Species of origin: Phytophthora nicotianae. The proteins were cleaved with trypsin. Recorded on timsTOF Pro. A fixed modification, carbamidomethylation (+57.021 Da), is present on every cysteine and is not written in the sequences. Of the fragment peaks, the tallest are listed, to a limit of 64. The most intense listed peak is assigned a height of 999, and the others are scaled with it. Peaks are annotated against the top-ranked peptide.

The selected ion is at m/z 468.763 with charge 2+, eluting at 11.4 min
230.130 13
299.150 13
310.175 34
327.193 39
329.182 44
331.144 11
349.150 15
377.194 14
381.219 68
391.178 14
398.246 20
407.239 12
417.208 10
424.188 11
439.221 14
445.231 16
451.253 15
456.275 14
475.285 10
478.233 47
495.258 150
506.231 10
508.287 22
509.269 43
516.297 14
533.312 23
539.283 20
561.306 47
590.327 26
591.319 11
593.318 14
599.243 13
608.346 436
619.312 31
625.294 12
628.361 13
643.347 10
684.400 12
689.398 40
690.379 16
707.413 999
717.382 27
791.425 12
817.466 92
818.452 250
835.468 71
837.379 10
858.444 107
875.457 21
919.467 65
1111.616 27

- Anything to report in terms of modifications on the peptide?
  No, none to report.

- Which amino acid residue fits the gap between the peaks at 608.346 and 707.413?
  Peak-to-peak difference 99.067; matches valine (V), residue mass 99.068.

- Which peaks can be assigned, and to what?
  310.175 [y2], 329.182 [b3], 349.150 [internal-NAY], 381.219 [y3], 478.233 [y4-17], 495.258 [y4], 539.283 [b5-17], 591.319 [y5-17], 608.346 [y5], 690.379 [y6-17], 707.413 [y6], 818.452 [y7-17], 835.468 [y7]

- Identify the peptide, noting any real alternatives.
  TQVLNAYK
Confidence in the match: 99%

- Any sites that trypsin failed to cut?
  There are none.

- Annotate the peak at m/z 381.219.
  Identity of m/z 381.219: y3 - the last 3 residues (AYK), charge 1+.